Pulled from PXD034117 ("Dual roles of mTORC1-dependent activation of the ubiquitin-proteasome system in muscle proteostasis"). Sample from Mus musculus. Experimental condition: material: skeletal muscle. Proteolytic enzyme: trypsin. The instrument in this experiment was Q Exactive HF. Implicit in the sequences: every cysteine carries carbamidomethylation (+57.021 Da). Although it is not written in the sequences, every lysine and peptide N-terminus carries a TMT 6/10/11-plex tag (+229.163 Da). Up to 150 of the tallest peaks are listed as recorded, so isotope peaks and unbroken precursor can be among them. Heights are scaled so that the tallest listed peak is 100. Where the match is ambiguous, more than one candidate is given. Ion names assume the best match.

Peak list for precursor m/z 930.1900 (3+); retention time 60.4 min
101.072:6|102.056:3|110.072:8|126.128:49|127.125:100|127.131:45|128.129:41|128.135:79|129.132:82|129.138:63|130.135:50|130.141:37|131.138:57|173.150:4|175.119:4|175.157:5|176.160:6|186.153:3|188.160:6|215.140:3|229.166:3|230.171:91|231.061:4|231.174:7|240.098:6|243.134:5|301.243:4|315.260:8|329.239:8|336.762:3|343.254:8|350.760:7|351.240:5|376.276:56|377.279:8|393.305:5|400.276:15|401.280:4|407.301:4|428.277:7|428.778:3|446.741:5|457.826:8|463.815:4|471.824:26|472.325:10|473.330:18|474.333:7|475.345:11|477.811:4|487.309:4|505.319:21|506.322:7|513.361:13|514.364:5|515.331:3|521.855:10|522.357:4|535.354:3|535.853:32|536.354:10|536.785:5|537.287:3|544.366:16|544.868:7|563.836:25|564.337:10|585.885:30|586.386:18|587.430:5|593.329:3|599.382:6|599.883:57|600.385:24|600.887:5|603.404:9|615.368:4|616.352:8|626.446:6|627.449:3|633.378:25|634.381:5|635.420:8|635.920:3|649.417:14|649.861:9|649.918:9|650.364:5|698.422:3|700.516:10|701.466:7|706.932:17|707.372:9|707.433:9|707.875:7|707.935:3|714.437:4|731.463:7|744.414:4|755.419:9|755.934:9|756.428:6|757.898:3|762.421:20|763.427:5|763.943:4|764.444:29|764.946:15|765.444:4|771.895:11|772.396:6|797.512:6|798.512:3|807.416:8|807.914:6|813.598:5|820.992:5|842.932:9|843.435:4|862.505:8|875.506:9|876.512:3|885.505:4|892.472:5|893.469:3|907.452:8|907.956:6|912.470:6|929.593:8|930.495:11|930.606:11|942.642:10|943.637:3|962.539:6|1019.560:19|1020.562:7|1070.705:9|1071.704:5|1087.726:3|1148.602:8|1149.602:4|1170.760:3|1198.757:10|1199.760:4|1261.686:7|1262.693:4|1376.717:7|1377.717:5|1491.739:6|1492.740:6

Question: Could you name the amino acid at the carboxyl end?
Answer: Lysine, symbol K.

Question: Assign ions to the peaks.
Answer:
m/z 376.276: y1
m/z 505.319: y2
m/z 633.378: y3
m/z 762.421: y4
m/z 875.506: y5
m/z 962.539: y6
m/z 1019.560: y7
m/z 1148.602: y8
m/z 1261.686: y9
m/z 1376.717: y10
m/z 1491.739: y11
m/z 343.254: b1
m/z 700.516: b2
m/z 350.760: b2++
m/z 813.598: b3
m/z 407.301: b3++
m/z 942.642: b4
m/z 471.824: b4++
m/z 1070.705: b5
m/z 535.853: b5++
m/z 1198.757: b6
m/z 599.883: b6++
m/z 649.417: b7++
m/z 706.932: b8++
m/z 764.444: b9++
m/z 820.992: b10++
m/z 885.505: b11++
m/z 487.309: y2-H2O
m/z 615.368: y3-H2O
m/z 616.352: y3-NH3
m/z 744.414: y4-H2O
m/z 698.422: b8-NH3++
m/z 755.934: b9-NH3++
m/z 315.260: a1
m/z 1170.760: a6
m/z 215.140: LE-CO internal
m/z 231.061: DD internal
m/z 243.134: LE internal
m/z 101.072: immonium Q
m/z 102.056: immonium E
m/z 230.171: whole tag
m/z 126.128: reporter
m/z 127.125: reporter
m/z 127.131: reporter
m/z 128.129: reporter
m/z 128.135: reporter
m/z 129.132: reporter
m/z 129.138: reporter
m/z 130.135: reporter
m/z 130.141: reporter
m/z 131.138: reporter
m/z 231.174: whole tag isotope
m/z 377.279: y1 isotope
m/z 472.325: b4++ isotope
m/z 506.322: y2 isotope
m/z 536.354: b5++ isotope
m/z 600.385: b6++ isotope
m/z 600.887: b6++ 2nd isotope
m/z 634.381: y3 isotope
m/z 649.918: b7++ isotope
m/z 707.433: b8++ isotope
m/z 707.935: b8++ 2nd isotope
m/z 763.427: y4 isotope
m/z 764.946: b9++ isotope
m/z 765.444: b9++ 2nd isotope
m/z 876.512: y5 isotope
m/z 943.637: b4 isotope
m/z 1020.562: y7 isotope
m/z 1071.704: b5 isotope
m/z 1149.602: y8 isotope
m/z 1199.760: b6 isotope
m/z 1262.693: y9 isotope
m/z 1377.717: y10 isotope
m/z 1492.740: y11 isotope

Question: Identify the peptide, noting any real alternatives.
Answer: IKLEQQVDDLEGSLEQEK
Assignment confidence: very high, 99%
Alternative assignments: none found